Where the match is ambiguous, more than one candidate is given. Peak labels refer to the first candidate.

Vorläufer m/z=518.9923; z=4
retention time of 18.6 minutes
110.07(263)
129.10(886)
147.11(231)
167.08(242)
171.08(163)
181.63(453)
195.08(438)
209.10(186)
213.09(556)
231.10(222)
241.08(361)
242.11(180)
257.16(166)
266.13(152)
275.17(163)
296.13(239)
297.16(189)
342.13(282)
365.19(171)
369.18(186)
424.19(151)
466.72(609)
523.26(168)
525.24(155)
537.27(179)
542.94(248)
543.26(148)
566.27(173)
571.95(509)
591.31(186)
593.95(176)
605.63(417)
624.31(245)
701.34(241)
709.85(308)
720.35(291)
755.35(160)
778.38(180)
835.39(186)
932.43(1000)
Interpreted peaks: 932.43 [y(8)]; 129.10 [y(1)-H2O]; 466.72 [y(8)^2]; 213.09 [PD internal]; 571.95 [y(15)^3]; 605.63 [y(16)^3]; 241.08 [b(2)-H2O]; 709.85 [y(12)^2]; 720.35 [y(6)]; 342.13 [b(3)-H2O]; 110.07 [imm H]; 542.94 [y(14)^3]; 701.34 [y(12)-NH3^2]; 147.11 [y(1)]; 231.10 [a(2)]; 209.10 [AH internal]; 835.39 [y(7)]; 591.31 [y(5)]; 778.38 [y(13)^2]; 365.19 [HQV internal]; 257.16 [y(2)-H2O]; 275.17 [y(2)]; 266.13 [HQ internal]; 424.19 [SAHQ internal]
Candidate peptides:
  EETSAHQVMKPDESTQQK 0.99
Modified residues: none | Monoisotopic mass: 2071.9480 Da | Precursor error: -3.8 ppm | Explained intensity: 69% | Backbone bonds with an ion: 11 of 17 | Stretches of unproven order: Q7-K10, S14-Q16

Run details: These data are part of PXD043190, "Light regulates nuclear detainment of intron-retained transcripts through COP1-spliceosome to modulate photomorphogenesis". The sample was prepared from Arabidopsis thaliana. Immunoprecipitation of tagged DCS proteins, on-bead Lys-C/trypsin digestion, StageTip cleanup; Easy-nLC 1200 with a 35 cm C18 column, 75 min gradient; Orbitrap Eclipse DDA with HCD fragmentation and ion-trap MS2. The sample: genotype: DCS2 overexpression (YFP tag); treatment: immunoprecipitation bait DCS2 (YFP tag). Digest: trypsin. Peptide fragmentation: HCD.